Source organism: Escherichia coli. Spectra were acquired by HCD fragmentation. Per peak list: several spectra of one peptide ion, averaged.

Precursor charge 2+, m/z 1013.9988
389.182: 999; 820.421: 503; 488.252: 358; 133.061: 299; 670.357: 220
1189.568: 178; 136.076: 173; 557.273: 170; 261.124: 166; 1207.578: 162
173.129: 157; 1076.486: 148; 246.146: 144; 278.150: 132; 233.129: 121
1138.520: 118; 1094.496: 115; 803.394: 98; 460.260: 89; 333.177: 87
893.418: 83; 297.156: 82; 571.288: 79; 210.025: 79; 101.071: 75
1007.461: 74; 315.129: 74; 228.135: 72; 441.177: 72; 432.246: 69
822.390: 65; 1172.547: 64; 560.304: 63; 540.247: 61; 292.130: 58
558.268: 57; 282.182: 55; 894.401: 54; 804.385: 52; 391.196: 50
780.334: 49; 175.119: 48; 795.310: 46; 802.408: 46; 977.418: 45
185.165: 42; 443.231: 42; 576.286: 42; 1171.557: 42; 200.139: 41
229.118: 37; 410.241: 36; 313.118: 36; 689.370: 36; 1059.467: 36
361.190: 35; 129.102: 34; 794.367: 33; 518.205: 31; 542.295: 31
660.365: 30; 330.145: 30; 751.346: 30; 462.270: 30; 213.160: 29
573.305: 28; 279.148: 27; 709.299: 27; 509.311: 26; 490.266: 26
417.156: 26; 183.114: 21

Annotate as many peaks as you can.
- 133.061: y1 +N
- 246.146: y2 +L
- 333.177: y3 +S
- 432.246: y4 +V
- 560.304: y5 +Q
- 820.421: y7 +PY
- 213.160: b2 +IV
- 490.266: b5 +GGY
- 751.346: b7 +TC(+57.02)
- 822.390: b8 +A
- 893.418: b9 +A
- 1007.461: b10 +N
- 1094.496: b11 +S
- 1207.578: b12 +I
- 228.135: y2-H2O
- 229.118: y2-NH3
- 542.295: y5-H2O
- 802.408: y7-H2O
- 803.394: y7-NH3
- 573.305: b6-H2O
- 1076.486: b11-H2O
- 1189.568: b12-H2O
- 185.165: a2
- 462.270: a5
- 389.182: internal PYQ
- 391.196: internal YQV
- 417.156: internal C(+57.02)AAN
- 488.252: internal PYQV
- 101.071: Imm-Q
- 136.076: Imm-Y
- 804.385: y7-NH3 iso1

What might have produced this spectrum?
1. IVGGYTC(+57.02)AANSIPYQVSLN - 0.99

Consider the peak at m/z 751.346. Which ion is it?
m/z 751.346 represents b7, namely the first 7 residues (IVGGYTC), charge 1+.